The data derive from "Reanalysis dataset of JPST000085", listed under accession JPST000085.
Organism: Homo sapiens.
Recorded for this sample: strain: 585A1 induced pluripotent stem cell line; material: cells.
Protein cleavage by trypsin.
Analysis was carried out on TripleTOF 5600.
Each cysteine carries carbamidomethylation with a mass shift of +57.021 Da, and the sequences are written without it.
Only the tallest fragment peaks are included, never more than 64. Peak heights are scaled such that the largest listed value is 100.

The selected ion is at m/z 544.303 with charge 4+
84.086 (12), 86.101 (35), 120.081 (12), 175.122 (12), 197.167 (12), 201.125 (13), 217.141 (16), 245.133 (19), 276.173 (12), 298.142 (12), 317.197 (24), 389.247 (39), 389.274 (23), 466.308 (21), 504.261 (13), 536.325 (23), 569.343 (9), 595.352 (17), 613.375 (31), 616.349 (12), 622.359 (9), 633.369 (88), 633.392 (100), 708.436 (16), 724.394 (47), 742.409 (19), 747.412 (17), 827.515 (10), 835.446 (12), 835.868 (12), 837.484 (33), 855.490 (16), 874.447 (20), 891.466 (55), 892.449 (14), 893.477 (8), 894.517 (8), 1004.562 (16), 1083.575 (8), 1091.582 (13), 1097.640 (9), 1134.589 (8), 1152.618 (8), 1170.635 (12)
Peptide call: EIKLEELIDSLGSNPFLTR, probability 0.99
Formula: C97H160N24O32
Calculated mass: 2173.1630 Da
Matched intensity: 59%
Bond coverage: 11 of 18
Measured neutral mass: 2173.183 Da
Order not shown by the fragments: E1-E6, I8-D9, G12-S13
Peak identities:
175.122 y1 +R
276.173 y2 +T
389.247 y3 +L
536.325 y4 +F
633.369 y5 +P
317.197 y5++
747.412 y6 +N
891.466 y8 +GS
1004.562 y9 +L
1091.582 y10 +S
742.409 b6
855.490 b7 +L
1083.575 b9 +ID
1170.635 b10 +S
893.477 b16++
616.349 y5-NH3
874.447 y8-NH3
466.308 b4-H2O
595.352 b5-H2O
724.394 b6-H2O
837.484 b7-H2O
1152.618 b10-H2O
201.125 SL internal
120.081 immonium F